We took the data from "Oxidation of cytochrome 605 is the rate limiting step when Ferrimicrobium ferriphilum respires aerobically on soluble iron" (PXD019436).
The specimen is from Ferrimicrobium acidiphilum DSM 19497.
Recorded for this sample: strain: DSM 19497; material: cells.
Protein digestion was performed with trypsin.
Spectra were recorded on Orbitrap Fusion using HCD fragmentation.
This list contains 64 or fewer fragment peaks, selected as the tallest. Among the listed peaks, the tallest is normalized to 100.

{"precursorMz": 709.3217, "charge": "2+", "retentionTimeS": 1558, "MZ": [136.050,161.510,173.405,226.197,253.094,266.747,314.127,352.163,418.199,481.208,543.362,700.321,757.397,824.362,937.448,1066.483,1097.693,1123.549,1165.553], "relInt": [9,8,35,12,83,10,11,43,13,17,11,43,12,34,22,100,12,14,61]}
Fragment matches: 418.199: y4; 824.362: y7; 937.448: y8; 1066.483: y9; 1165.553: y10; 253.094: b2; 352.163: b3; 481.208: b4; 700.321: parent-H2O++
Ranking:
- DHVELDYQAGDR (confidence 90%)
PTMs: none
Elemental formula: C59H88N18O23
Calculated monoisotopic mass: 1416.6270 Da
Error: +1.3 ppm
Share of listed intensity explained: 76%
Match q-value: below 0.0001
Measured neutral mass: 1416.629 Da
Residues the ladder does not order: D1-H2, D6-Q8, A9-R12